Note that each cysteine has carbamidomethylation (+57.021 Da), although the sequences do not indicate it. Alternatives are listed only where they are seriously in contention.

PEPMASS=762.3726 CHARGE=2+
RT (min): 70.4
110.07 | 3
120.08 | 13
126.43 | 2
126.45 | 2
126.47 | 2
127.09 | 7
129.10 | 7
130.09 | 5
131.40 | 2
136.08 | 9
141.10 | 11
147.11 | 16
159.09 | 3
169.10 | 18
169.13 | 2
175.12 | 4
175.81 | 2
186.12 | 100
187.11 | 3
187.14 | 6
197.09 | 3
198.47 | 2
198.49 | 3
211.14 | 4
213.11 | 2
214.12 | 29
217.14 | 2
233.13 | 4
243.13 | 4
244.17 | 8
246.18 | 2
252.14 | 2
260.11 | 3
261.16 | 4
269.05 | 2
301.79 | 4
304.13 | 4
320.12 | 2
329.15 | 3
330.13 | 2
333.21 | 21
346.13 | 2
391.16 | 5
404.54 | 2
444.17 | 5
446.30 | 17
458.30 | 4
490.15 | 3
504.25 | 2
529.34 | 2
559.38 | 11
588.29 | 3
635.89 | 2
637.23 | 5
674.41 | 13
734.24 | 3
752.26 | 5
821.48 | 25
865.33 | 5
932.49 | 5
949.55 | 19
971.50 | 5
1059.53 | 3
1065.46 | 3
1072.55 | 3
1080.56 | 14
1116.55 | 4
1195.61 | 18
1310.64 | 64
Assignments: [(120.08, "immonium F"), (129.10, "y1-H2O"), (130.09, "y1-NH3"), (147.11, "y1"), (169.10, "int. SV-H2O"), (186.12, "a2"), (187.11, "int. SV"), (197.09, "b2-NH3"), (214.12, "b2"), (246.18, "y2"), (260.11, "int. MQ"), (329.15, "b3"), (330.13, "int. VDD"), (333.21, "y3"), (391.16, "int. QFD"), (444.17, "b4"), (446.30, "y4"), (504.25, "int. QFDI"), (559.38, "y5"), (674.41, "y6"), (821.48, "y7"), (949.55, "y8"), (1080.56, "y9"), (1195.61, "y10"), (1310.64, "y11")]
Likeliest peptide: NVDDMQFDIISVK
Match probability: 0.99
Alternative assignments: none found
Molecular formula: C66H106N16O23S | Theoretical neutral mass: 1522.7337 Da | Mass error: -2.0 ppm | Matched intensity: 72% | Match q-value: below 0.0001 | Source protein: non-specific serine/threonine protein kinase (SMACR_01589, A0A8S8ZWW1) | Location: 309-321

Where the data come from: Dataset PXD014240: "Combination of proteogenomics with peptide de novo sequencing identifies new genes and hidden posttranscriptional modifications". The sample was prepared from Sordaria macrospora. The sample: strain: R19027 (wild type); genotype: wild type; genome: PRJNA391581; material: mycelium; time: 7 days; medium: BMM liquid medium; method: trypsin digestion, pH 8. enzyme=trypsin.